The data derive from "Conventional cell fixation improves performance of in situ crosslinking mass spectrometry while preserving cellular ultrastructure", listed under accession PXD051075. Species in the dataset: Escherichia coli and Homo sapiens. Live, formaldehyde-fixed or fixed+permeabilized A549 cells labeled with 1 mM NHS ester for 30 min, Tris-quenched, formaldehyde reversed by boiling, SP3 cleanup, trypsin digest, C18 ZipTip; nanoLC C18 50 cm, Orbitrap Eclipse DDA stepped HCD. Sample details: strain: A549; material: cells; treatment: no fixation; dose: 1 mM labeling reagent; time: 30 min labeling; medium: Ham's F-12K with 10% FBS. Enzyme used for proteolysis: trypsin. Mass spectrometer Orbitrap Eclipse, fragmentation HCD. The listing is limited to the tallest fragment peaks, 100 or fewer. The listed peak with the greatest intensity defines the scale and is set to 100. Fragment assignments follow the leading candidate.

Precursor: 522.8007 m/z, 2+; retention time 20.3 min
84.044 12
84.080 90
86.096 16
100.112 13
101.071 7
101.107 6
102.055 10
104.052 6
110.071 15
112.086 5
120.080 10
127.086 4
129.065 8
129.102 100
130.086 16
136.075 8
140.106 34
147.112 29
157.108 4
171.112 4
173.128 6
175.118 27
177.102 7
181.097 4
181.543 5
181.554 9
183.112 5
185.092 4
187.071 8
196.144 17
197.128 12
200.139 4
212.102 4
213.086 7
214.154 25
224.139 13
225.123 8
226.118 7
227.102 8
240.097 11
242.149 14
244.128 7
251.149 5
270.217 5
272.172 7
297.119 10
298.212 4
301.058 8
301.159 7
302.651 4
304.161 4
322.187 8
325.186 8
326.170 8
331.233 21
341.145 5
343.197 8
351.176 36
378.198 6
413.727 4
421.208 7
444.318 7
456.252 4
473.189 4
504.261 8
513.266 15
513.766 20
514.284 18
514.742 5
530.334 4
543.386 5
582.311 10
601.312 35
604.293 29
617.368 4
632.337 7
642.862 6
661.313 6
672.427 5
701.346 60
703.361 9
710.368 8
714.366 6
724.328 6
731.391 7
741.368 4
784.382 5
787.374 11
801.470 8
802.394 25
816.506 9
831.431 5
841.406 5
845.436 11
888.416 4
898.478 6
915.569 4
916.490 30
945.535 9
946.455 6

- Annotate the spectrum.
  imm. E-H2O	84.04
imm. K-NH3	84.08
imm. L/I	86.10
a1	101.11
imm. E	102.06
y1-H2O	129.10
y1-NH3	130.09
y1	147.11
b2-H2O	226.12
b2-NH3	227.10
b2	244.13
y2	331.23
y3	444.32
prec-NH3²⁺	514.28
y4	543.39
y5	672.43
b6	714.37
y6	801.47
b7	898.48
y7	916.49

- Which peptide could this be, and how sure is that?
  KDEEVLK(+56.03)K
Certainty: very likely, 90%

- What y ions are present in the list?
  y1, y2, y3, y4, y5, y6 and y7.

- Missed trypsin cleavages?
  Yes; the enzyme missed 1, after K1.